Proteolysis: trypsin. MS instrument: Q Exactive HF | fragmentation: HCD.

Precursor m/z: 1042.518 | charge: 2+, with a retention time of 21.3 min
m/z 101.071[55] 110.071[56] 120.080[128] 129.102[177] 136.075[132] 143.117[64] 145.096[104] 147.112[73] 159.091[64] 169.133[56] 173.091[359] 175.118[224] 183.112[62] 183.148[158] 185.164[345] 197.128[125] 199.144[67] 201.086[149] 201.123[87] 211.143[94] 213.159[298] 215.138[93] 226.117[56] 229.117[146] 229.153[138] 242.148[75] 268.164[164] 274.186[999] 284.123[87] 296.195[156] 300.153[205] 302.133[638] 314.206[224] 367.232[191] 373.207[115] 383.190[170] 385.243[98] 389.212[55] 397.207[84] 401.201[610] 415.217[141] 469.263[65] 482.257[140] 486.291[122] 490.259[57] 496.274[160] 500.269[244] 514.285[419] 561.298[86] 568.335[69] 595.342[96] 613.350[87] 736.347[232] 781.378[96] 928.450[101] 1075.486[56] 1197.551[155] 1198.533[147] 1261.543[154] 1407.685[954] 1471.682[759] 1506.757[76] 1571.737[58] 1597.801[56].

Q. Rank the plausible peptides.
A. VITAEVPLGEM[+15.9949]FGYATDVR
Confidence in the match: near certain

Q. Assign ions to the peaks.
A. immonium F at 120.080; immonium Y at 136.075; internal TA-CO at 145.096; internal VP-CO at 169.133; internal TA at 173.091; y1 at 175.118; internal PL-CO at 183.148; a2 at 185.164; internal VP at 197.128; internal AE at 201.086; internal EV-CO at 201.123; internal PL at 211.143; b2 at 213.159; internal IT at 215.138; internal EV at 229.117; internal PLG at 268.164; y2 at 274.186; internal TAE-H2O at 284.123; b3-H2O at 296.195; internal AEV at 300.153; internal TAE at 302.133; b3 at 314.206; b4-H2O at 367.232; b4 at 385.243; y3 at 389.212; internal AEVP at 397.207; internal TAEV at 401.201; internal ITAE at 415.217; a5 at 486.291; y4 at 490.259; b5-H2O at 496.274; b5 at 514.285; y5 at 561.298; b6-H2O at 595.342; b6 at 613.350; y13^2 at 736.347; y7 at 781.378; y8 at 928.450; y9 at 1075.486; y11-CH4SO at 1197.551; y11 at 1261.543; y13-CH4SO at 1407.685; y13 at 1471.682; y14-CH4SO at 1506.757

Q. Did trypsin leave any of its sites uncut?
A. It has none.

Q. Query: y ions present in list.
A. y1, y2, y3, y4, y5, y7, y8, y9, y11 and y13.

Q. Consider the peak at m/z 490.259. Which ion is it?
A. The ion at m/z 490.259 is y4, corresponding to the last 4 residues (TDVR), charge 1+.

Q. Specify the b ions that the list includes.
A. b2, b3, b4, b5 and b6.